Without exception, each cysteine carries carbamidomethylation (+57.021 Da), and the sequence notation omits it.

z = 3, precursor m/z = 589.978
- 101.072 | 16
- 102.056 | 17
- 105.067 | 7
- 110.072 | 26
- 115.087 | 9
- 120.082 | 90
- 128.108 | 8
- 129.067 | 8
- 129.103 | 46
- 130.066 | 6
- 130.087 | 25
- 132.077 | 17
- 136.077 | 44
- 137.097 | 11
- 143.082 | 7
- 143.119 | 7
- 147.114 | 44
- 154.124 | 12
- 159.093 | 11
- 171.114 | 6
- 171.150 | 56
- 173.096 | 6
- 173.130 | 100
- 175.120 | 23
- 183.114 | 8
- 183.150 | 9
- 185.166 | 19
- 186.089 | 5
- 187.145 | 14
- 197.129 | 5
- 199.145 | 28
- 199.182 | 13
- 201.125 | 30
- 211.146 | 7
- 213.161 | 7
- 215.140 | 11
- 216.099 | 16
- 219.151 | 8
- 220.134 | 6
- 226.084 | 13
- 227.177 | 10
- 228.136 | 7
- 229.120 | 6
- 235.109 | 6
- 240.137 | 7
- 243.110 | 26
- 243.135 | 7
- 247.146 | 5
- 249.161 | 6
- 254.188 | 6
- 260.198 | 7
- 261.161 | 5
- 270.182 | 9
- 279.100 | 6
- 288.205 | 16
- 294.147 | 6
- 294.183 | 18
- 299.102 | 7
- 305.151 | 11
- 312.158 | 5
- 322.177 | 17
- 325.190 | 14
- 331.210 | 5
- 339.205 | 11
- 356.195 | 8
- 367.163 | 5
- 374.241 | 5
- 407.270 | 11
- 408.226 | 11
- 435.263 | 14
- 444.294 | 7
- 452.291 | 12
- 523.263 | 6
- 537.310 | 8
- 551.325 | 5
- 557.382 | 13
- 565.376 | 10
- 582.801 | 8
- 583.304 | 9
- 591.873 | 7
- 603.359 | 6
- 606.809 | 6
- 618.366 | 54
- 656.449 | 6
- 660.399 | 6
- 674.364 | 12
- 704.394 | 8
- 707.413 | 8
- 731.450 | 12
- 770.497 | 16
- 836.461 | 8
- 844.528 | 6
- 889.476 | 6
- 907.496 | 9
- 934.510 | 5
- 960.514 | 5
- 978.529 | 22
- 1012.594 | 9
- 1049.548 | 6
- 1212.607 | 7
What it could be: {"SINQLYDFLHYNIK": 0.99}
Modifications: none; Elemental formula: C83H122N20O23; Monoisotopic mass: 1766.8992 Da; Explained intensity: 36%; Bond coverage: 9 of 13; Measured neutral mass: 1766.912 Da
Ions assigned:
ion	m/z
Q immonium	101.072
H immonium	110.072
F immonium	120.082
y1-18	129.103
y1-17	130.087
Y immonium	136.077
y1	147.114
a2	173.130
b2-18	183.114
b2	201.125
y2	260.198
int INQ	356.195
y3	374.241
y4	537.310
y9(2+)	606.809
y5	674.364
y7	934.510
y8	1049.548
y9	1212.607

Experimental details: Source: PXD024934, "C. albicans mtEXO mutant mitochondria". organism=Candida albicans. Recorded for this sample: material: isolated mitochondria; extract: FASP trypsin digest. Proteolytic enzyme: trypsin. MS instrument: LTQ Orbitrap Elite | fragmentation: HCD.